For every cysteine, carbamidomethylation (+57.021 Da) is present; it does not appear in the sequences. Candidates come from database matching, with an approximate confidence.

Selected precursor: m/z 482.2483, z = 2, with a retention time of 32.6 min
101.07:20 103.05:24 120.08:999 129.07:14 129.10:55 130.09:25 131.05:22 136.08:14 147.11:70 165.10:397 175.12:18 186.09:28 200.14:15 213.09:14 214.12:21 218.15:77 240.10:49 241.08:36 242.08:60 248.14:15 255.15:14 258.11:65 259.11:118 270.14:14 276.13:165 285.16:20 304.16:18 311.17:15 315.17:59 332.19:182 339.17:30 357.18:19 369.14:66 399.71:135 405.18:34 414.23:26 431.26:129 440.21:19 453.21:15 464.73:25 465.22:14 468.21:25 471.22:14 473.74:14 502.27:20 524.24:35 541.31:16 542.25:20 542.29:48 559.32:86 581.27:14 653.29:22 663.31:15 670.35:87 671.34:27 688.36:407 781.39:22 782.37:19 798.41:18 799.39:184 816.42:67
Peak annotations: 147.11 [y1] | 218.15 [y2] | 332.19 [y3] | 431.26 [y4] | 559.32 [y5] | 688.36 [y6] | 816.42 [y7] | 276.13 [b2] | 405.18 [b3] | 129.10 [y1-H2O] | 130.09 [y1-NH3] | 200.14 [y2-H2O] | 315.17 [y3-NH3] | 414.23 [y4-NH3] | 542.29 [y5-NH3] | 670.35 [y6-H2O] | 671.34 [y6-NH3] | 798.41 [y7-H2O] | 799.39 [y7-NH3] | 399.71 [y7-H2O^2] | 259.11 [b2-NH3] | 248.14 [a2] | 473.74 [p-NH3^2] | 214.12 [internal VN] | 240.10 [internal QE-H2O] | 258.11 [internal QE] | 285.16 [internal VNA] | 339.17 [internal EQV-H2O] | 357.18 [internal EQV] | 471.22 [internal EQVN] | 101.07 [immonium Q] | 120.08 [immonium F]
Best candidate: FQEQVNAK
Conf.: almost certain
PTMs: none
Elemental formula: C42H66N12O14
Calculated monoisotopic mass: 962.4821 Da
Mass error: -0.1 ppm
Share of listed intensity explained: 76%
Bond coverage: 7 of 7
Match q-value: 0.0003
Order taken from the database: none

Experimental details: The protein sample was treated with trypsin for digestion. Acquisition was done on Q Exactive HF.